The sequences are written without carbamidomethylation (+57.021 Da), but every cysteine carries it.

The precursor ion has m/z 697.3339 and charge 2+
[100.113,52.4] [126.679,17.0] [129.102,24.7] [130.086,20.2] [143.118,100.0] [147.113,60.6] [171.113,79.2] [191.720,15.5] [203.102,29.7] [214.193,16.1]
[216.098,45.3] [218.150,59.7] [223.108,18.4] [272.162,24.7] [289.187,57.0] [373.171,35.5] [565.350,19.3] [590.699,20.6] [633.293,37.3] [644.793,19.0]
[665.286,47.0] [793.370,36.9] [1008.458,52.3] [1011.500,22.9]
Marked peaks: y1 +K at 147.113, y2 +A at 218.150, y3 +A at 289.187, y7 at 793.370, y9 +SQ at 1008.458, b2 +AV at 171.113, b3 +T at 272.162, y1-H2O at 129.102, y1-NH3 at 130.086, a2 at 143.118, internal TN at 216.098
Candidate peptides:
1. AVTNSQM(ox)DEIAAK (firm)
PTMs: oxidation on M7; Monoisotopic mass: 1392.6555 Da; Error: -1.6 ppm; Intensity explained: 62%; From protein: THO complex subunit 1 (thoc1, Q7SYB2); Protein positions: 571-583; Protein's organism: Danio rerio; Residues whose order the peaks leave open: A1-V2, S5-Q6, M7-I10

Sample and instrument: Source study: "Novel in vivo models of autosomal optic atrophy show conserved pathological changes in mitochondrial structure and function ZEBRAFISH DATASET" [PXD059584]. Species: Danio rerio. Sample conditions: material: larval heads. Cleaved with trypsin. Spectrometer: Q Exactive. Peaks come from MaxQuant's processed lists, in which most multiply charged fragments are given as 1+.